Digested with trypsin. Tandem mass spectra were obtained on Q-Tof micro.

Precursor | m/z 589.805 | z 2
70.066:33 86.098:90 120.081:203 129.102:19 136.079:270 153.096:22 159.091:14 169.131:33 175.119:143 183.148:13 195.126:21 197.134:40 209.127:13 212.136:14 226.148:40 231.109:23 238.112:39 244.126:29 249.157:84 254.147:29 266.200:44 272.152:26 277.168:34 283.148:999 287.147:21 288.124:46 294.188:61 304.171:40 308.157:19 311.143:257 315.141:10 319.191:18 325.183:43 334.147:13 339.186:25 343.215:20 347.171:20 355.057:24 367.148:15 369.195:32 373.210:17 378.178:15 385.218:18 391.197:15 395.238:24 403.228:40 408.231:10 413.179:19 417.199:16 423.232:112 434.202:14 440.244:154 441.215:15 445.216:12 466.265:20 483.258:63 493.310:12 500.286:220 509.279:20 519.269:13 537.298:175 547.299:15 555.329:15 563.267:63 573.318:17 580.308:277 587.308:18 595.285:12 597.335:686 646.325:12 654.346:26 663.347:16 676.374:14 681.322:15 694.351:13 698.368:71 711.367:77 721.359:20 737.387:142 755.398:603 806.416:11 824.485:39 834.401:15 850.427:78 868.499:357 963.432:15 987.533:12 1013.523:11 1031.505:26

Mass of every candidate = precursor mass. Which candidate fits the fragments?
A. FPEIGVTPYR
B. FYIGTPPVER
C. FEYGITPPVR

The answer is FYIGTPPVER, option B. Series b and y, matched ions: 2 for A, 9 for B and 1 for C.

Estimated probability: 0.99
What each peak is:
immonium P 70.066
immonium L/I 86.098
immonium F 120.081
y1 175.119
a2 283.148
y2 304.171
b2 311.143
y7-H2O^2+ 369.195
y3-H2O 385.218
y3 403.228
y4-NH3 483.258
y4 500.286
y5-NH3 580.308
y5 597.335
y6 698.368
y7-H2O 737.387
y7 755.398
y8 868.499
y9-H2O 1013.523